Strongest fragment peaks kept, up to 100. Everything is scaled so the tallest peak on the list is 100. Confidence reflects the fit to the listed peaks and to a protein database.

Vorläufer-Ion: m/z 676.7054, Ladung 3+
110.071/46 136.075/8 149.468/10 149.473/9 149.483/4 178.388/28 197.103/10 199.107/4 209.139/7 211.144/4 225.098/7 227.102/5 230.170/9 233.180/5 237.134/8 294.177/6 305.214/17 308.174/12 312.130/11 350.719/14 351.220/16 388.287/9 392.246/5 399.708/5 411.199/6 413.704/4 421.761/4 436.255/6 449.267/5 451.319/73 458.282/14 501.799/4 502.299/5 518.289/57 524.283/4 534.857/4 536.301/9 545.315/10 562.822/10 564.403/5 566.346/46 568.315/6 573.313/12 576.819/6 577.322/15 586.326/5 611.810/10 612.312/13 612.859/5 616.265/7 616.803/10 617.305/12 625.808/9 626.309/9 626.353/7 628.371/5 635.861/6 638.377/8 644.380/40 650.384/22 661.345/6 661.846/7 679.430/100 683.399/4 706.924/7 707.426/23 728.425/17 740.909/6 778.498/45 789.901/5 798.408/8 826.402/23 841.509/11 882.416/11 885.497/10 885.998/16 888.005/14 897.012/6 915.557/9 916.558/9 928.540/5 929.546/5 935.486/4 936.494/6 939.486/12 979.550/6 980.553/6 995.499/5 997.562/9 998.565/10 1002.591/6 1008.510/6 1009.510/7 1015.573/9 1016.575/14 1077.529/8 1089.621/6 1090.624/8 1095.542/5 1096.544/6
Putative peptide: (+304.21)-SGS(+79.97)PLLSSHVLDK(+304.21) (very strong)
Modifications: a TMTpro tag on the N-terminus, phosphorylation on S3 and a TMTpro tag on K13
Formula: C74[13C]14H149N18[15N]4O29P
Cleavages seen: 11 of 12
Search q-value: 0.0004
Residues whose order the peaks leave open: P4-L5
Fragment annotation: y1 451.319 | y2 566.346 | y3 679.430 | y4 778.498 | y5 915.557 | y5²⁺ 458.282 | y6 1002.591 | y6²⁺ 501.799 | y7 1089.621 | y7²⁺ 545.315 | y10²⁺ 706.924 | b1 392.246 | b2 449.267 | b3 616.265 | b5 826.402 | b6 939.486 | b9²⁺ 625.808 | b3-H3PO4 518.289 | b5-H3PO4 728.425 | b6-H3PO4 841.509 | b7-H3PO4 928.540 | b7-H2O 1008.510 | b8-H3PO4 1015.573 | b8-H2O 1095.542 | b9-H3PO4²⁺ 576.819 | b9-H2O²⁺ 616.803 | b10-H3PO4²⁺ 626.353 | a5 798.408 | internal SH-CO 197.103 | internal HV-CO 209.139 | internal PL 211.144 | internal SH 225.098 | internal HV 237.134 | internal SSH 312.130 | internal SSHV 411.199 | immonium H 110.071 | whole tag 305.214 | y6²⁺ 13C 502.299 | b9-H2O²⁺ 13C 617.305 | b9²⁺ 13C 626.309 | y5 13C 916.558 | b7-H3PO4 13C 929.546 | b7-H2O 13C 1009.510 | y7 13C 1090.624 | b8-H2O 13C 1096.544

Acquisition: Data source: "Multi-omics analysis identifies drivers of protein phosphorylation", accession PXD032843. Species sampled: Mus musculus. Sample details: strain: Collaborative Cross strains (mixed in multiplex); material: kidney; treatment: fasted 6 hours; extract: Fe-NTA phosphopeptide enrichment; multiplexed samples: male and female mice of 58 Collaborative Cross strains plus pooled reference. The protease here was trypsin. The technique used to fragment the peptides was HCD.